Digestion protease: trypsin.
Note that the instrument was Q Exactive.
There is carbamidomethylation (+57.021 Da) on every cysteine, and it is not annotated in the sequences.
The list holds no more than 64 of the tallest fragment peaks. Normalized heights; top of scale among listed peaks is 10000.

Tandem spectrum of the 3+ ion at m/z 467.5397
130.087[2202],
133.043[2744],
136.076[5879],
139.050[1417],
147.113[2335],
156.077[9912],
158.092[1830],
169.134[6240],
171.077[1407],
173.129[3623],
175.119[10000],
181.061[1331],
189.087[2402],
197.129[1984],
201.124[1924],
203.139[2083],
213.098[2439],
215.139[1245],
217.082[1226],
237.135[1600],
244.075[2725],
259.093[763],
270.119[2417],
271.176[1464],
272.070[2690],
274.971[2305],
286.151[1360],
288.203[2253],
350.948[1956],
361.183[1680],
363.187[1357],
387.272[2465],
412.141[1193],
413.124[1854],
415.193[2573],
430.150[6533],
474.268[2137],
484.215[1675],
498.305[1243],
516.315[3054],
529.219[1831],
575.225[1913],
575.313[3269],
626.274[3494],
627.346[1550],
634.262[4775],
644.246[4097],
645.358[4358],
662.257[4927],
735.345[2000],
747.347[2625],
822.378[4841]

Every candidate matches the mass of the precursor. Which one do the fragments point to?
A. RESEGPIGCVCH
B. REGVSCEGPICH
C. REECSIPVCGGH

C, sequence REECSIPVCGGH. How many b and y ions match? 2 for A, 2 for B and 10 for C.

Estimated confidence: 99%
Explained peaks: 156.077 = y1, 213.098 = y2, 270.119 = y3, 430.150 = y4, 529.219 = y5, 626.274 = y6, 286.151 = b2, 415.193 = b3, 575.225 = b4, 662.257 = b5, 412.141 = y4-H2O, 644.246 = b5-H2O, 634.262 = a5, 133.043 = imm(C(cam))